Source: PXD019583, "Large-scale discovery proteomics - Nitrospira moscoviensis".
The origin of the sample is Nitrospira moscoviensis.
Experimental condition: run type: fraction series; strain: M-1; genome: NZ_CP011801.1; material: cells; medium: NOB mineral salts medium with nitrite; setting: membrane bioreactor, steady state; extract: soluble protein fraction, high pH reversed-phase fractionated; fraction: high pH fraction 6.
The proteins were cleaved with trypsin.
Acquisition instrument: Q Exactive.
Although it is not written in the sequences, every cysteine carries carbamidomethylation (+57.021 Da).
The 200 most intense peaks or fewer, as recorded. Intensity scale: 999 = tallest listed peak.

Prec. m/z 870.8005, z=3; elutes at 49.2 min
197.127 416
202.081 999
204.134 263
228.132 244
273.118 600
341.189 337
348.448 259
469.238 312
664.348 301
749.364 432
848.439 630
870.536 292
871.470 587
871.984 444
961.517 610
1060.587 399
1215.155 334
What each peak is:
ion	m/z
int(PV)	197.127
b2	202.081
y2	204.134
int(NL)	228.132
b3	273.118
y3	341.189
b5	469.238
y7	749.364
y8	848.439
y9	961.517
y10	1060.587
Likeliest peptide: SNAPVVSKPSENLNIVIVGHVDHGK
Estimated confidence: good
Alternative assignments: n/a
Calculated mass: 2609.3925 Da; Error: -4.9 ppm; Cleavages seen: 9 of 24; Protein match: sulfate adenylyltransferase (cysNC, A0A0K2G723); Protein's organism: Nitrospira moscoviensis; Neutral mass: 2609.380 Da